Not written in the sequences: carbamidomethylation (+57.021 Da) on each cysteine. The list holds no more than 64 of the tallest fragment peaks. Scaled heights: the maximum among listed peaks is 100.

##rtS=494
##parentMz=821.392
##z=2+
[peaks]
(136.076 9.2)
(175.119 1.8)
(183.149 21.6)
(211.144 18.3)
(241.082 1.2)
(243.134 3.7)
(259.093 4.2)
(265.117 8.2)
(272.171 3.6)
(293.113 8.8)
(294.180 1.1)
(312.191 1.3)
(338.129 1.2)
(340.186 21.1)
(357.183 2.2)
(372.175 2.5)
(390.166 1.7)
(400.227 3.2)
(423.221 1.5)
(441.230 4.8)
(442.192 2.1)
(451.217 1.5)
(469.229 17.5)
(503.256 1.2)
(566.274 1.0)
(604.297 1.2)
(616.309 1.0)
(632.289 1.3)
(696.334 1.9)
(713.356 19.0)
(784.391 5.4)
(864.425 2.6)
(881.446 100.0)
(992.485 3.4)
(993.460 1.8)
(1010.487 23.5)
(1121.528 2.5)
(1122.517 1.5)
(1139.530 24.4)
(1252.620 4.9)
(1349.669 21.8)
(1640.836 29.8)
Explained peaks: 175.119 is y1 +R, 272.171 is y2 +P, 400.227 is y3 +Q, 616.309 is y5 +SE, 713.356 is y6 +P, 784.391 is y7 +A, 881.446 is y8 +P, 441.230 is y8++, 1010.487 is y9 +E, 1139.530 is y10 +E, 1252.620 is y11 +L, 1349.669 is y12 +P, 293.113 is b2 +YE, 390.166 is b3 +P, 503.256 is b4 +L, 632.289 is b5 +E, 696.334 is y6-NH3, 864.425 is y8-NH3, 992.485 is y9-H2O, 993.460 is y9-NH3, 1121.528 is y10-H2O, 1122.517 is y10-NH3, 265.117 is a2, 604.297 is a5, 183.149 is PL-CO internal, 211.144 is PL internal, 241.082 is EE-H2O internal, 243.134 is LE internal, 259.093 is EE internal, 340.186 is EPL internal, 372.175 is LEE internal, 442.192 is PSEQ internal, 469.229 is EPLE internal, 136.076 is Imm-Y
Best match: YEPLEEPAPSEQPR
How sure: 99%
Formula: C72H108N18O26 | Intensity explained: 90% | Backbone bonds with an ion: 11 of 13 | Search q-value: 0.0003 | Order taken from the database: Y1-E2, S10-E11

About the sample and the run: Proteins were proteolysed with trypsin. Instrument = Orbitrap Fusion Lumos.